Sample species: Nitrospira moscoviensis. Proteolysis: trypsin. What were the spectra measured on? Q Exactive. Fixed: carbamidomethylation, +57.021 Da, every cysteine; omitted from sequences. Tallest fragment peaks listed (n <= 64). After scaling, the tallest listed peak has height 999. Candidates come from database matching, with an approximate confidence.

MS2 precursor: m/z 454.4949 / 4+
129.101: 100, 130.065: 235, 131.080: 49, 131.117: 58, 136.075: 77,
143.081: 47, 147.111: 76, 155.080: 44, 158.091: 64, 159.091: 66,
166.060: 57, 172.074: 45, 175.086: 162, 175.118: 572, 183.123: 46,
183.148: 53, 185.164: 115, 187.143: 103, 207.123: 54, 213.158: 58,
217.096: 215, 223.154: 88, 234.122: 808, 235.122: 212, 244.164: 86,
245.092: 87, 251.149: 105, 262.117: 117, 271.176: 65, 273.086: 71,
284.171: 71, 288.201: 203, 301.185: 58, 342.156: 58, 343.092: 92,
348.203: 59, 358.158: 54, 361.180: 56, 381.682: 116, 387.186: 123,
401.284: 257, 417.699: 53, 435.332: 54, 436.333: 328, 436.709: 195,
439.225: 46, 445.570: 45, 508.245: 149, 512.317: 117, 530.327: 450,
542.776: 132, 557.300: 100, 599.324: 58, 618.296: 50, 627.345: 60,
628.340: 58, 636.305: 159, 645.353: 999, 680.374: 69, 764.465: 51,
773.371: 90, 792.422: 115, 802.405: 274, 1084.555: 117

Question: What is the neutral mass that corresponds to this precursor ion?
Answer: It comes to 1813.950 Da, via (m/z − 1.00728) × 4.

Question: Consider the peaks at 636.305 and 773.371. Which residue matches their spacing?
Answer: The observed gap, 137.066, agrees with the residue mass of histidine (H), 137.059.

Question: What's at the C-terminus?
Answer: Arginine, symbol R.

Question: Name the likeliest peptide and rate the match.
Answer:
  IQAAPHLPTLHQFADR (99%)

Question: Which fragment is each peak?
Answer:
175.118 y1
361.180 y3
508.245 y4
636.305 y5
773.371 y6
387.186 y6^2
1084.555 y9
542.776 y9^2
599.324 y10^2
445.570 y11^3
158.091 y1-NH3
618.296 y5-H2O
645.353 b12-H2O^2
348.203 internal PHL

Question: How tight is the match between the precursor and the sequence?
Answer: -4.5 ppm, based on a calculated m/z of 454.4970.